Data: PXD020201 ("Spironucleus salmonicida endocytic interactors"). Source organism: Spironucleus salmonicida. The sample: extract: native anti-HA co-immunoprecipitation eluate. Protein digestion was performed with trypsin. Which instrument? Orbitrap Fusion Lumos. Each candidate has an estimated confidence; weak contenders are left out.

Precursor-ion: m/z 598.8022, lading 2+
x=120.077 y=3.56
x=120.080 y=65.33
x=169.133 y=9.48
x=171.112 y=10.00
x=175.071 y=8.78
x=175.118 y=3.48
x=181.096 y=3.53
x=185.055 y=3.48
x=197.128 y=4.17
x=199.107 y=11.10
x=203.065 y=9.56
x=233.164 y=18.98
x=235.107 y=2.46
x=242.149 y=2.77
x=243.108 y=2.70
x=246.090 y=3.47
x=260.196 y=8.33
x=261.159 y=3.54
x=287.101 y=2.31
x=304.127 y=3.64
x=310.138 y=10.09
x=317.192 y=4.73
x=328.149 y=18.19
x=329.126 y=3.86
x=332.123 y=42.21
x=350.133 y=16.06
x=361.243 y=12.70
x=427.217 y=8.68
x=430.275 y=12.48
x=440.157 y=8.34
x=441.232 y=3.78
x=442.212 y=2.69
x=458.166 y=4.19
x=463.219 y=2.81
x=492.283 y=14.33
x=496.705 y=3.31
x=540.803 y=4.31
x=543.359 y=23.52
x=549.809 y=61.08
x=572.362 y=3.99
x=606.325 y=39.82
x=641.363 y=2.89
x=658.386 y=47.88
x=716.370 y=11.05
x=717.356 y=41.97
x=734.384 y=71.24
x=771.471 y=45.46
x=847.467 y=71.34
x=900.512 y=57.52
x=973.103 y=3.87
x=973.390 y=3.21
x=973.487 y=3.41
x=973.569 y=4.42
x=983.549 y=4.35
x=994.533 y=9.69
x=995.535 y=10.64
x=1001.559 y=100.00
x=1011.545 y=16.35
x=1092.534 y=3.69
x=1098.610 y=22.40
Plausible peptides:
  DSFIQNMTLK | 0.99
Mods: none | Formula: C52H85N13O17S | Calculated mass: 1195.5907 Da | Share of listed intensity explained: 47% | Bonds covered: 7 of 9 | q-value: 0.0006 | Source protein: Clathrin heavy chain (SS50377_14164, V6LQ88) | Location: 1002-1011 | Taxon: Spironucleus salmonicida | Order taken from the database: D1-S2, L9-K10
Matched peaks: y(2)+ at 260.196; y(3)+ at 361.243; y(4)+ at 492.283; y(5)+ at 606.325; y(6)+ at 734.384; y(7)+ at 847.467; y(8)+ at 994.533; b(2)+ at 203.065; b(3)+ at 350.133; b(4)+ at 463.219; y(6)-H2O+ at 716.370; y(6)-NH3+ at 717.356; b(2)-H2O+ at 185.055; b(3)-H2O+ at 332.123; a(2)+ at 175.071; internal FI-CO at 233.164; internal SF at 235.107; internal IQ at 242.149; internal QN at 243.108; internal NM at 246.090; internal FI at 261.159; imm F at 120.080; y(8)+ isotope at 995.535
Apparently also in the isolation window: VPTEIDLLAAR, charge 2, m/z 599.34; its peaks: y(1)+ at 175.118; b(2)+ at 197.128; y(3)+ at 317.192; b(4)+ at 427.217; y(4)+ at 430.275; y(5)+ at 543.359; y(6)+ at 658.386; y(7)+ at 771.471; y(8)+ at 900.512; y(9)+ at 1001.559; y(10)+ at 1098.610